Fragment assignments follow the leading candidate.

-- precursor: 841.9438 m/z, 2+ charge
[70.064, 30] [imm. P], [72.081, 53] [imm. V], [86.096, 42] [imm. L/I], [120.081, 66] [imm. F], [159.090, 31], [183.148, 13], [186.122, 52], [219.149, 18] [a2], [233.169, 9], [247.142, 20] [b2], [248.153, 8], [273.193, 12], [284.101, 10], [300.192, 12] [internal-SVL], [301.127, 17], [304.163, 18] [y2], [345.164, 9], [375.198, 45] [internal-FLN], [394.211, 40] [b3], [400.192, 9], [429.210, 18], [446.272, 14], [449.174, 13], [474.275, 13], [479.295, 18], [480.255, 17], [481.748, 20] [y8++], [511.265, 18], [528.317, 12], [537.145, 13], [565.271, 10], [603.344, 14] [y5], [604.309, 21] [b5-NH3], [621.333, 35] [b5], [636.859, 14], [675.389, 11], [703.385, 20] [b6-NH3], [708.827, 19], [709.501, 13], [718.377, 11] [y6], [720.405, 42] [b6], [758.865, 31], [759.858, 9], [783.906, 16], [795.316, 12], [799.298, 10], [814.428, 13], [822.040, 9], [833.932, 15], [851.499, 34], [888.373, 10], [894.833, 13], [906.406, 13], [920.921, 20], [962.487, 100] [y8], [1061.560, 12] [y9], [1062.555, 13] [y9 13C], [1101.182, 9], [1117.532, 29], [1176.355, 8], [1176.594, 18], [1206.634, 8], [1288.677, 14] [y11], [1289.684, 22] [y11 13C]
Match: VFFLNVPFDSVLER picked at isotope +1 [tentative] or VFFLN(deam)VPFDSVLER [speculative]
Either deamidation, or the instrument picked a heavier isotope.
From protein: Adenylate kinase 8 (AK8, A0A9L0SF14)
Location: 400-413
Protein's organism: Equus caballus
Measured neutral mass: 1681.873 Da (M+1 peak)

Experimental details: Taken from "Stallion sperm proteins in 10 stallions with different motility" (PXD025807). The specimen is from Equus caballus. Conditions of this sample: material: spermatozoa; method: reversed-phase UHPLC, positive ESI, Q-TOF, auto MS/MS, label-free. Digestion: trypsin. Fragmentation method: CID.